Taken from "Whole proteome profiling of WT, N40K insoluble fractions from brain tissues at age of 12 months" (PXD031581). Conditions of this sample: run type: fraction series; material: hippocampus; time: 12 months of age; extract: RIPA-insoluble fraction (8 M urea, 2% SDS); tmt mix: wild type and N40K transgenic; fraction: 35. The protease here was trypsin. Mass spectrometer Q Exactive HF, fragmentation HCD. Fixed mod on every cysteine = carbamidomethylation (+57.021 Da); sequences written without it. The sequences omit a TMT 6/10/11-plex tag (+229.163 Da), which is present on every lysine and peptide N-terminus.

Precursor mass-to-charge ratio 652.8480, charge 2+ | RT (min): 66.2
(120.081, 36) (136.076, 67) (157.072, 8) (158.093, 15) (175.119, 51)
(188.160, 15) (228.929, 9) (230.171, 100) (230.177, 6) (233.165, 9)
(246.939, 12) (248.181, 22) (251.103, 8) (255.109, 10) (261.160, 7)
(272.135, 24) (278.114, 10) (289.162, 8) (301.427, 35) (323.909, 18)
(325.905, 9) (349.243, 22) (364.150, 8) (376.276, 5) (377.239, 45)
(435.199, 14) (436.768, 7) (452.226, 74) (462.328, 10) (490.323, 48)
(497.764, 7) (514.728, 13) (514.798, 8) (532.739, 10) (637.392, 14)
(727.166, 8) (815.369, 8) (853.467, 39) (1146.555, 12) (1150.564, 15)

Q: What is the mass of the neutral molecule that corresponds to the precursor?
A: In daltons, 1303.681, from (m/z − 1.00728) × 2.

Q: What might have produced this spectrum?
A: FLFTDYNR (99%)

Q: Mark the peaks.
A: 175.119: y1; 289.162: y2; 452.226: y3; 815.369: y6; 377.239: b1; 490.323: b2; 637.392: b3; 853.467: b5; 158.093: y1-NH3; 272.135: y2-NH3; 435.199: y3-NH3; 349.243: a1; 462.328: a2; 233.165: int(LF-CO); 261.160: int(LF); 278.114: int(YN); 364.150: int(FTD); 120.081: Imm-F; 136.076: Imm-Y; 230.171: whole tag

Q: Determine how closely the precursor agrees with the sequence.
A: The mass error is +3.9 ppm, as the calculated m/z is 652.8455.

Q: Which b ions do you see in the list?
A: b1, b2, b3 and b5.

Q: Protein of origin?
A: Kinase D-interacting substrate of 220 kDa (Kidins220, E9Q9B7), residues 597 to 604; it is shared, with other genes numbering 1.